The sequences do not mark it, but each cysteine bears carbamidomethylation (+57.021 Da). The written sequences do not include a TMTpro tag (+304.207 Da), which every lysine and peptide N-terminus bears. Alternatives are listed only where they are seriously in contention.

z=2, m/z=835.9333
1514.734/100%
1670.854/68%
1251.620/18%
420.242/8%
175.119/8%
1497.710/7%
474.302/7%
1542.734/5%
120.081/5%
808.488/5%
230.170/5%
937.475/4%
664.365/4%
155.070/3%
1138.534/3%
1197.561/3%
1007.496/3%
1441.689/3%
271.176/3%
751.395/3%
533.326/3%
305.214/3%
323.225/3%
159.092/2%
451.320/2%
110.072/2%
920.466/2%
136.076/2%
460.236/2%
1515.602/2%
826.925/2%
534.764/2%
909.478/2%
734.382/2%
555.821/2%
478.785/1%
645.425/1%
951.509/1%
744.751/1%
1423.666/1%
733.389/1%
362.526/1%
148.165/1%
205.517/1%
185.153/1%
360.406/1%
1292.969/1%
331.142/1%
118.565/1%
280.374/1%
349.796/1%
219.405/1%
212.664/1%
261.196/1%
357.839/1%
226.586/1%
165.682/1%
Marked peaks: 175.119 -> y_1 +R, 474.302 -> y_4 +SVI, 734.382 -> y_6 +ME, 920.466 -> y_7 +W, 1007.496 -> y_8 +S, 1138.534 -> y_9 +M, 1251.620 -> y_10 +L, 420.242 -> b_1 +D, 533.326 -> b_2 +L, 664.365 -> b_3 +M, 751.395 -> b_4 +S, 937.475 -> b_5 +W, 1197.561 -> b_7 +ME, 271.176 -> y_2-NH3, 733.389 -> b_4-H2O, 909.478 -> a_5, 826.925 -> precursor-H2O++, 1670.854 -> precursor, 159.092 -> imm. W, 305.214 -> intact tag
First choice: DLMSWMESVIR (99%)
Mods: only the fixed ones
Bond coverage: 7 of 10
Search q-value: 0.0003
Organism: Python bivittatus
Neutral mass: 1669.852 Da

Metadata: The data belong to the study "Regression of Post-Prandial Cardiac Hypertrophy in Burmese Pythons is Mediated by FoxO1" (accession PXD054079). The sample was obtained from Python bivittatus. Conditions of this sample: material: heart ventricle tissue; mixed: pooled feeding timepoints (TMT multiplex). The proteins were cleaved with trypsin. Run on Q Exactive HF-X. Fragments with a clear isotope pattern were recalculated as singly charged ions.